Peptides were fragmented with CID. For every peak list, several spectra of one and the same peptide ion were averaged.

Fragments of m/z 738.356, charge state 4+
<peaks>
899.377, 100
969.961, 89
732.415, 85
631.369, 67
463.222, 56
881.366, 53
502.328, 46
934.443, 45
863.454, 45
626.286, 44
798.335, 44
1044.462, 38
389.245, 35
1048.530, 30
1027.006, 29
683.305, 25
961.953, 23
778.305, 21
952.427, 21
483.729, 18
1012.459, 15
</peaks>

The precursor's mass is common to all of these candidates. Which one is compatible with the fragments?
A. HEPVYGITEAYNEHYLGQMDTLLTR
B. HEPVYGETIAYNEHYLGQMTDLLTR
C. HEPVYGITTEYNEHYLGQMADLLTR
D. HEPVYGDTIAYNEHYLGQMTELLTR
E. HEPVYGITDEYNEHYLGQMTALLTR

Candidate D.

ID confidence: 99%
Ions assigned: y(3) at 389.245, y(4) at 502.328, y(5) at 631.369, y(6) at 732.415, y(7) at 863.454, y(9) at 1048.530, y(15)++ at 934.443, y(16)++ at 969.961, b(4) at 463.222, b(5) at 626.286, b(6) at 683.305, b(7) at 798.335, b(8) at 899.377, b(9) at 1012.459, b(18)++ at 1044.462, b(8)-H2O at 881.366